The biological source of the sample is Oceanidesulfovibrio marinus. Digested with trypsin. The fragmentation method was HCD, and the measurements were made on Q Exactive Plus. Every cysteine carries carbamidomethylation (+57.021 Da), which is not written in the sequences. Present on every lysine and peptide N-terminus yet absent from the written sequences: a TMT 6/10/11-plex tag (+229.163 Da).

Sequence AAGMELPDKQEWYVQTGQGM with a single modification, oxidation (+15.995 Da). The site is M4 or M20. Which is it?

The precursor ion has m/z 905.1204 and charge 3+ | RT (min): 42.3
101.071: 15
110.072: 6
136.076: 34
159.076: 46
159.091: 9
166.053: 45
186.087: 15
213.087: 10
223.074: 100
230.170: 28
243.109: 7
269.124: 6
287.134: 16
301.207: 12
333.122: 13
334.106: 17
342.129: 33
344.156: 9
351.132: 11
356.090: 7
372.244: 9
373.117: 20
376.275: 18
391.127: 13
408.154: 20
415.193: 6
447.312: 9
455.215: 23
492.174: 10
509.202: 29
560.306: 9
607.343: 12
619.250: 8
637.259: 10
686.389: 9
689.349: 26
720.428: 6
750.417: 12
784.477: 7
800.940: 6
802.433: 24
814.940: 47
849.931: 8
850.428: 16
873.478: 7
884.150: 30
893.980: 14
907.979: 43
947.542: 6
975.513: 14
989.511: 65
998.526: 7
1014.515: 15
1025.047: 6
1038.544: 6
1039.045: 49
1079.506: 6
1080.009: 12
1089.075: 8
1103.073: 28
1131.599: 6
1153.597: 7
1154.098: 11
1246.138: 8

It sits on M20: AAGMELPDKQEWYVQTGQGM[+15.9949]. M20 accounts for y2 at 223.074, b13 2+ at 989.511 and b14 2+ at 1039.045, which M4 cannot do.

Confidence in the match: 99%
Ion assignments: Q immonium = 101.071; Y immonium = 136.076; y2-CH4SO = 159.076; W immonium = 159.091; y1 = 166.053; internal GQ = 186.087; internal PD = 213.087; y2 = 223.074; whole tag = 230.170; internal GQG = 243.109; y3-CH4SO = 287.134; b1 = 301.207; y3-H2O = 333.122; y3-NH3 = 334.106; y4-CH4SO = 344.156; y3 = 351.132; b2 = 372.244; y4-NH3 = 391.127; y4 = 408.154; internal QTGQ = 415.193; internal ELPD = 455.215; y5-NH3 = 492.174; y5 = 509.202; b4 = 560.306; y6-H2O = 619.250; y6 = 637.259; b9 2+ = 686.389; b5 = 689.349; b10 2+ = 750.417; b6 = 802.433; b11 2+ = 814.940; b12 2+ = 907.979; b13 2+ = 989.511; b8 = 1014.515; b14 2+ = 1039.045; b15 2+ = 1103.073; b16 2+ = 1153.597; b16 2+ M+1 = 1154.098; b18 2+ = 1246.138